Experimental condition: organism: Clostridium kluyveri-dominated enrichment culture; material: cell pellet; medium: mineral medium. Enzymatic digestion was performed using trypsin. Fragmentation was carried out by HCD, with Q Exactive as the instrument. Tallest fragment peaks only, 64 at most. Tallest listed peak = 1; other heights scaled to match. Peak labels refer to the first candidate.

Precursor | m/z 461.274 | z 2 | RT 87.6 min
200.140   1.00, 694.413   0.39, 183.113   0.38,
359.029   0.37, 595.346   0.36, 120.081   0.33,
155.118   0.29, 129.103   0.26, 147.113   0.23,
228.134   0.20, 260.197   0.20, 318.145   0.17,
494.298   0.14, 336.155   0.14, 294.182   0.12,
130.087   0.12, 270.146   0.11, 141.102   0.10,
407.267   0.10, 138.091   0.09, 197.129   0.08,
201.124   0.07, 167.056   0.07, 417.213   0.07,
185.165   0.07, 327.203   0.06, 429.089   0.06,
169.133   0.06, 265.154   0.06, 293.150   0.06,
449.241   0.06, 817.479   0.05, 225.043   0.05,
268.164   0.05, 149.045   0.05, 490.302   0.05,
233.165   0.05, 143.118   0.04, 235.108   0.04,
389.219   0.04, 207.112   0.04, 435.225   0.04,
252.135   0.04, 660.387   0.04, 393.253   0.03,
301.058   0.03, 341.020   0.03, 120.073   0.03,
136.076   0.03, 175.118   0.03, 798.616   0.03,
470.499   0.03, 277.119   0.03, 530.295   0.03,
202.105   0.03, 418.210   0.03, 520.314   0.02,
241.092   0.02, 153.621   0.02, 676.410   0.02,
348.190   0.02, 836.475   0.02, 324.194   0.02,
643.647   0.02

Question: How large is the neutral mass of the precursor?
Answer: 920.533 Da; that is (m/z − 1.00728) times 2.

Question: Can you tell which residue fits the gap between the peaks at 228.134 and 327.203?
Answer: Delta = 99.069; match: valine (V) (residue mass 99.068).

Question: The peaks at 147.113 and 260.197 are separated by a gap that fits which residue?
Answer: The interval measures 113.084 and matches leucine or isoleucine (L/I), residue mass 113.084.

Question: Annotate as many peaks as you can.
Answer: 147.11 is y1 +K; 260.20 is y2 +L; 407.27 is y3 +F; 494.30 is y4 +S; 595.35 is y5 +T; 694.41 is y6 +V; 228.13 is b2 +NL; 327.20 is b3 +V; 129.10 is y1-H2O; 130.09 is y1-NH3; 676.41 is y6-H2O; 200.14 is a2; 183.11 is internal-VT-H2O; 201.12 is internal-VT; 207.11 is internal-SF-CO; 235.11 is internal-SF; 318.15 is internal-TSF-H2O; 336.16 is internal-TSF; 348.19 is internal-SFL; 435.23 is internal-VTSF; 449.24 is internal-TSFL; 120.08 is imm F

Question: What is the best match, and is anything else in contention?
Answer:
  NLVTSFLK - near certain, 99%

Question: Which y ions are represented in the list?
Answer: y1, y2, y3, y4, y5 and y6.

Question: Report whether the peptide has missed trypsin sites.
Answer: Missed cleavages: none.

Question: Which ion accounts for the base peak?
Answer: m/z 200.140 = a2; the first 2 residues (NL), charge 1+, minus CO.